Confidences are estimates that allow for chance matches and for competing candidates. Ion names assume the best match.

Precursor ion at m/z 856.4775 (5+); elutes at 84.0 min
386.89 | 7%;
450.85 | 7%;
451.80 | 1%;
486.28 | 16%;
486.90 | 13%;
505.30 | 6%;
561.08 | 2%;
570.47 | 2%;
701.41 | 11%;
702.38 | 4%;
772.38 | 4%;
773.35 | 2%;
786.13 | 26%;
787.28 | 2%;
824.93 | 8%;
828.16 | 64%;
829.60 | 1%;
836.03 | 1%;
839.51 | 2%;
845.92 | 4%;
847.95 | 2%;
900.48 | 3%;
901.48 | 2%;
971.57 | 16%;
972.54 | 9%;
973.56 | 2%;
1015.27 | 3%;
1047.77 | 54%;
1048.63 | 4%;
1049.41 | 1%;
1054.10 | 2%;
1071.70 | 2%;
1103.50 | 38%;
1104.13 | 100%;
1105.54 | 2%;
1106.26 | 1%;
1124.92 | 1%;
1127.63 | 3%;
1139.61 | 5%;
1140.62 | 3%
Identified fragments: 1103.50 is y29^3+; 505.30 is b2; 701.41 is b4; 772.38 is b5; 900.48 is b6; 971.57 is b7; 486.28 is b7^2+; 1139.61 is b9; 702.38 is b4 isotope; 773.35 is b5 isotope; 901.48 is b6 isotope; 972.54 is b7 isotope; 1140.62 is b9 isotope
First choice: [+304.2071]-EAPVAQAPAPPPGQK[+304.2071]PAGDAAAGSGSGVLGRPVMEK[+304.2071], probability 0.90
Elemental formula: C169[13C]21H312N46[15N]6O56S | Theoretical neutral mass: 4277.3412 Da | Bonds covered: 6 of 35 | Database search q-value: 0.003 | Organism: Rattus norvegicus | Order not shown by the fragments: E1-A2, P3-V4, P8-A9, P10-K36

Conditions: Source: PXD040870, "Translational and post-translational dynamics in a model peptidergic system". Source organism: Rattus norvegicus. The enzyme used for digestion was trypsin. Instrument and fragmentation method: Orbitrap Fusion Lumos, CID. Expect fragment mass errors of up to 0.5 m/z.